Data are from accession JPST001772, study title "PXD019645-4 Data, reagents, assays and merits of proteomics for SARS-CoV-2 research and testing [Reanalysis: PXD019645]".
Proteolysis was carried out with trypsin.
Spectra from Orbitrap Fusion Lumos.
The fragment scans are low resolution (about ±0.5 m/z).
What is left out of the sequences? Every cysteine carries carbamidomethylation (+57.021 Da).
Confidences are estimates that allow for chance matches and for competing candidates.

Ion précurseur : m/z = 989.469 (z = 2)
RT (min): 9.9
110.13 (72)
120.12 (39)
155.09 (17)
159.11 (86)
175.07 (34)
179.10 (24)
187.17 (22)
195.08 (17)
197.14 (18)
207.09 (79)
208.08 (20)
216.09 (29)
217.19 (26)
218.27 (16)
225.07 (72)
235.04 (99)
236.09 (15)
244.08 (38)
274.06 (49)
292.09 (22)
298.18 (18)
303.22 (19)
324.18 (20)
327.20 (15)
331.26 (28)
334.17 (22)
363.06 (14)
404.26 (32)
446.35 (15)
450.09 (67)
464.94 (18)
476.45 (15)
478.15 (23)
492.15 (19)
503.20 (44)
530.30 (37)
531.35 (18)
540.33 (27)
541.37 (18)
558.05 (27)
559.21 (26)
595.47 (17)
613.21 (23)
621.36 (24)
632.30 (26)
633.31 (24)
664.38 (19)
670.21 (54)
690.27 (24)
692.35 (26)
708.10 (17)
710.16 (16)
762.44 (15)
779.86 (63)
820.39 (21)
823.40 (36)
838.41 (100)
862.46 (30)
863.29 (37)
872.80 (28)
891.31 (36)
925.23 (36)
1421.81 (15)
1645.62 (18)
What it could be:
1) SFVSHCGDLLTEEVTQR	0.99
Chemical formula: C83H132N24O30S | Calculated monoisotopic mass: 1976.9262 Da | Backbone bonds with an ion: 10 of 16 | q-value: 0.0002 | Observed mass: 1976.923 Da | Residues the ladder does not order: S1-F2, C6-L10, T11-E12
Fragment assignments: b(15)++ = 838.41, b(2) = 235.04, a(2) = 207.09, imm H = 110.13, y(13)++ = 779.86, y(4) = 503.20, imm F = 120.12, a(5) = 530.30, y(1) = 175.07, y(3) = 404.26, y(7) = 862.46, b(5) = 558.05, b(5)-H2O = 540.33, y(5) = 632.30, a(6) = 690.27, b(3) = 334.17, y(2) = 303.22